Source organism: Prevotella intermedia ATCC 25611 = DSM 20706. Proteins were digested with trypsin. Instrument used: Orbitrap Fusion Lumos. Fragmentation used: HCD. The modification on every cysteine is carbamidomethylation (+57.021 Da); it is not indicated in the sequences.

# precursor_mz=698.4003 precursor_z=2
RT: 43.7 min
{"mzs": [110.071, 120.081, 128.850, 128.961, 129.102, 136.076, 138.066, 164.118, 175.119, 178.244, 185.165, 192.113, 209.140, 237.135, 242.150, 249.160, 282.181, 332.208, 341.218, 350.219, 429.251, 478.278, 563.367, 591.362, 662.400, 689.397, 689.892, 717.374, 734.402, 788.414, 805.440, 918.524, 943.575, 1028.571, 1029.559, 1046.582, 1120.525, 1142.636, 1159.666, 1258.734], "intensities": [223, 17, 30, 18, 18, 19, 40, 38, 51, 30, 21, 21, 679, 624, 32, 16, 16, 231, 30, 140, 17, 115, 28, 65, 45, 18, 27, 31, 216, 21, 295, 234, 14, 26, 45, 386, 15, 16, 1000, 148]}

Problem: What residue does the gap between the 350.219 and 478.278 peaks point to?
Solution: The gap amounts to 128.059; the matching residue is glutamine (Q) at residue mass 128.059.

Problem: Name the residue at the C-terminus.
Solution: Arginine, symbol R.

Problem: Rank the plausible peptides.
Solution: HVIQIAPLAFMR [very strong, 99%]

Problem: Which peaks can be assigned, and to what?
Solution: 110.071 -> immonium H; 120.081 -> immonium F; 175.119 -> y(1); 209.140 -> a(2); 237.135 -> b(2); 242.150 -> int(IQ); 282.181 -> int(IAP); 332.208 -> b(3)-H2O; 341.218 -> int(VIQ); 350.219 -> b(3); 429.251 -> int(PLAF); 478.278 -> b(4); 563.367 -> a(5); 591.362 -> b(5); 662.400 -> b(6); 689.397 -> p-H2O++; 689.892 -> p-NH3++; 717.374 -> y(6)-NH3; 734.402 -> y(6); 788.414 -> y(7)-NH3; 805.440 -> y(7); 918.524 -> y(8); 943.575 -> b(9); 1029.559 -> y(9)-NH3; 1046.582 -> y(9); 1142.636 -> y(10)-NH3; 1159.666 -> y(10); 1258.734 -> y(11)

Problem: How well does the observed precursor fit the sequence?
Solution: Compared with the calculated m/z (698.4001), the error amounts to +0.3 ppm.

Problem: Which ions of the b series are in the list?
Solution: b2, b3, b4, b5, b6 and b9.